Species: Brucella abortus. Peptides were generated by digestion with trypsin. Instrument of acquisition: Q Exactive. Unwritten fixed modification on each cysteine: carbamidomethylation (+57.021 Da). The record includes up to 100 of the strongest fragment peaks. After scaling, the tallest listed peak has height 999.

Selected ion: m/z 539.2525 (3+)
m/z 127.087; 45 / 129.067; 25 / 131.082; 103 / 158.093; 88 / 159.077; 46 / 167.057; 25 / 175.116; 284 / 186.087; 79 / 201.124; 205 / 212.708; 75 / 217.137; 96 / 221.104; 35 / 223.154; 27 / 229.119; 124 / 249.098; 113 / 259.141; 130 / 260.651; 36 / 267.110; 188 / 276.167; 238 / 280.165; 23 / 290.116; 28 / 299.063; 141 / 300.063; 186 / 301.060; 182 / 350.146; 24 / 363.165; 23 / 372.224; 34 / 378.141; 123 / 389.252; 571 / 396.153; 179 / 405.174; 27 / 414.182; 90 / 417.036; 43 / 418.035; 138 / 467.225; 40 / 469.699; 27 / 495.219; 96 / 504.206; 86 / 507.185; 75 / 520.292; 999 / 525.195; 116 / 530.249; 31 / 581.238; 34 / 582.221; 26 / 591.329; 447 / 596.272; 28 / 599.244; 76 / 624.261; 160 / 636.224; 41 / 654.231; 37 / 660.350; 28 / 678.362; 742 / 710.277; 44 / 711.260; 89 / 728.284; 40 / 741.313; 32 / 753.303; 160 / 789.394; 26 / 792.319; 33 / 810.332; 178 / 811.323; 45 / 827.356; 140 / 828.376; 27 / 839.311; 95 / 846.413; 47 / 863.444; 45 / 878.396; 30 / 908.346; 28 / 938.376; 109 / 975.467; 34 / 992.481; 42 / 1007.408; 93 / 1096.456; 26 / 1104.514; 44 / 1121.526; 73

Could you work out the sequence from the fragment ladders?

Precursor at m/z 539.2525 and 3+, hence neutral mass 1614.736 Da.

y ions read from the C-terminal end; the starting point is water plus a proton (19.018):
y1 175.116: +156.098 = R
y2 276.167: +101.051 = T
y3 389.252: +113.085 = L/I
y4 520.292: +131.040 = M
y5 591.329: +71.037 = A
y6 678.362: +87.033 = S
y8 863.444: +185.082 = a gap that fits A + N, or G + Q (order open)
y9 992.481: +129.037 = E
y10 1121.526: +129.045 = E
Remainder from the last y ion to MH+: 494.22 = a stretch that the mass alone does not identify

For the b series, read from the N-terminus and start from a proton (1.007):
b2 229.119: +228.112 = a gap that fits D + L/I, or E + V, or M + P (order open)
b4 495.219: +266.100 = a gap that fits E + H (order open)
b5 624.261: +129.042 = E
b6 753.303: +129.042 = E
b7 810.332: +57.029 = G
b8 938.376: +128.044 = Q
b10 1096.456: +158.080 = a gap that fits A + S, or G + T (order open)

So far the sequence reads <228.112><266.100>EEGQSAMLTR, with masses in place of the unread parts. Leu and Ile weigh the same, so both are written L.

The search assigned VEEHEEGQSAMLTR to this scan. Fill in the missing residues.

VE accounts for the 228.112 gap (calc. 228.111).
EH accounts for the 266.100 gap (calc. 266.102).
Calculated mass 1614.731 Da; observed 1614.736 Da.

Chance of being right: 0.99
Assignments:
131.082: int SA-CO
158.093: y1-NH3
159.077: int SA
175.116: y1
186.087: int GQ
201.124: a2
229.119: b2
249.098: int EH-H2O
259.141: y2-NH3
260.651: y4^2
267.110: int EH
276.167: y2
290.116: int SAM
372.224: y3-NH3
378.141: int EEH-H2O
389.252: y3
396.153: int EEH
467.225: a4
469.699: b8^2
495.219: b4
504.206: b9-H2O^2
520.292: y4
525.195: int EEHE
591.329: y5
596.272: a5
624.261: b5
660.350: y6-H2O
678.362: y6
753.303: b6
789.394: y7-NH3
792.319: b7-H2O
810.332: b7
846.413: y8-NH3
863.444: y8
938.376: b8
975.467: y9-NH3
992.481: y9
1007.408: b9-H2O
1096.456: b10
1104.514: y10-NH3
1121.526: y10